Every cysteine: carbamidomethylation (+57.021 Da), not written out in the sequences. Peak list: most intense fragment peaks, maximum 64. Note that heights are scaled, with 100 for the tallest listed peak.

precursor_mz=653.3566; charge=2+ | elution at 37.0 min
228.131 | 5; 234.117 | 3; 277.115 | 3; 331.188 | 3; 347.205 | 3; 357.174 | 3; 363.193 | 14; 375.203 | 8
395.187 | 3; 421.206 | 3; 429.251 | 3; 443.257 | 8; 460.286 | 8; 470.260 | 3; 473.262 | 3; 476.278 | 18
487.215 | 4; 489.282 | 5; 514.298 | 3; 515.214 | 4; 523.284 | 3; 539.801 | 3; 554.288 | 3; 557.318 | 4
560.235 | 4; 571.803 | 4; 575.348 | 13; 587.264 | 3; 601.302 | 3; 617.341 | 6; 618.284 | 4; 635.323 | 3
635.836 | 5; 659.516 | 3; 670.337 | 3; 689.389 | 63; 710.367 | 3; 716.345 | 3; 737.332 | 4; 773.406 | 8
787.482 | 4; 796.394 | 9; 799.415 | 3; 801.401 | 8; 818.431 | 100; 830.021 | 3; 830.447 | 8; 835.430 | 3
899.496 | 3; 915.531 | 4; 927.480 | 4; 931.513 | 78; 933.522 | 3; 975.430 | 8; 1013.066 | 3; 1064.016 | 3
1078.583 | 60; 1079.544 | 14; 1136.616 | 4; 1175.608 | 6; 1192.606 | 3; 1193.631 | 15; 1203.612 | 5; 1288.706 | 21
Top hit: LNFLENVLTSR, 0.99
Modifications: none; Chemical formula: C58H96N16O18; Monoisotopic mass: 1304.7089 Da; Residues whose order the peaks leave open: T9-R11
Matched peaks: 363.193: y3; 476.278: y4; 575.348: y5; 689.389: y6; 818.431: y7; 931.513: y8; 1078.583: y9; 539.801: y9++; 1192.606: y10; 228.131: b2; 375.203: b3; 617.341: b5; 830.447: b7; 801.401: y7-NH3; 1175.608: y10-NH3; 347.205: a3; 357.174: int. LEN

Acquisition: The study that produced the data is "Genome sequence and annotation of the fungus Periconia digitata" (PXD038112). Sample organism: Periconia digitata. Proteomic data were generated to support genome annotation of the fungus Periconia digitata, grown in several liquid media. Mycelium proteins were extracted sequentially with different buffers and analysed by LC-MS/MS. Cleavage enzyme: trypsin. Instrument | timsTOF Pro.